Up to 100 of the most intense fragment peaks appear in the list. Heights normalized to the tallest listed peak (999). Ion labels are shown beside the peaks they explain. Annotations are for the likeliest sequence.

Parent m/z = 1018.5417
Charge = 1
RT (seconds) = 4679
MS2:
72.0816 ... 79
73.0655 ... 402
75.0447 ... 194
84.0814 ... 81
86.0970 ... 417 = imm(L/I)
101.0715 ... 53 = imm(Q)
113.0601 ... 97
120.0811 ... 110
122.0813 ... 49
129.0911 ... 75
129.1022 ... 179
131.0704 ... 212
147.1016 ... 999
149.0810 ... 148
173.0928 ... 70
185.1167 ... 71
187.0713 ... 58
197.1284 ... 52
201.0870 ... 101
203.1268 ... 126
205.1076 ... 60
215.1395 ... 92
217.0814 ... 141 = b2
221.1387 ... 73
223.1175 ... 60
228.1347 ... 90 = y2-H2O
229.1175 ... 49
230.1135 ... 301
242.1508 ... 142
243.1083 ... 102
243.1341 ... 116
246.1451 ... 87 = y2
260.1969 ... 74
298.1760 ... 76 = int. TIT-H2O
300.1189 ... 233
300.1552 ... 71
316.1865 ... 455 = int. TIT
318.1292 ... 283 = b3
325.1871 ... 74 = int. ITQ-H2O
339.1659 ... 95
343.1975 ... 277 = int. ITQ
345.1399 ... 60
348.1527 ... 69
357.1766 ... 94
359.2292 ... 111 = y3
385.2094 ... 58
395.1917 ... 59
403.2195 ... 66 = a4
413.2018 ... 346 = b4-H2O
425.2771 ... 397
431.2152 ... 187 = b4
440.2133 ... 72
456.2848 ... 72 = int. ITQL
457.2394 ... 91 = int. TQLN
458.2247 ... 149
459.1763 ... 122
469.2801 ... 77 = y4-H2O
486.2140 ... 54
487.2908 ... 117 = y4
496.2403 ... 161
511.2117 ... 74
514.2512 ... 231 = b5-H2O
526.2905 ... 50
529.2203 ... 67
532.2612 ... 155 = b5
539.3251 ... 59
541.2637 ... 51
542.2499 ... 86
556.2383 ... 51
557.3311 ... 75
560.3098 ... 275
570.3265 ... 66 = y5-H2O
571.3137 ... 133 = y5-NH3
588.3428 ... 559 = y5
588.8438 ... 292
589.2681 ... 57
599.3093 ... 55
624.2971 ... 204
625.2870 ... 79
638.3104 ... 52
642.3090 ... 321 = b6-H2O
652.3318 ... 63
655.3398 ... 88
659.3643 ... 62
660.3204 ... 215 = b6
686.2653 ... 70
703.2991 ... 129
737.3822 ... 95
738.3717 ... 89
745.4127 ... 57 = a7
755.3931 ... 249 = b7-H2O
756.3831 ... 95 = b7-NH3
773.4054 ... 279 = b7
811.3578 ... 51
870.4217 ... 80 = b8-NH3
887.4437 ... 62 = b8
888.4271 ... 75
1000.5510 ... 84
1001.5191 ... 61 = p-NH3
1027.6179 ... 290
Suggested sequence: SETITQLNL (0.99)
Elemental formula: C43H75N11O17
Theoretical neutral mass: 1017.5342 Da
Precursor error: +0.2 ppm
Backbone bonds with an ion: 7 of 8
Taxon: Homo sapiens
Neutral mass: 1017.534 Da
Stretches of unproven order: S1-E2

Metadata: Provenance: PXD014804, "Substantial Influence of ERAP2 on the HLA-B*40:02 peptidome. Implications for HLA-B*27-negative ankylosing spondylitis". The origin of the sample is Homo sapiens. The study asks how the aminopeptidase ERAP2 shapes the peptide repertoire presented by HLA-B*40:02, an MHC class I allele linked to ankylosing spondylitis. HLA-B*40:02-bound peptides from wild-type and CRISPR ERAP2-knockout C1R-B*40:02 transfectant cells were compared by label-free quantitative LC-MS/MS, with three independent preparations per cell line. Experimental condition: strain: HMy2.C1R transfected with HLA-B*40:02; material: B lymphoblastoid cells; extract: HLA class I-bound peptides (W6/32 immunoaffinity, acid elution). Protease: none. Acquired on Q Exactive with HCD.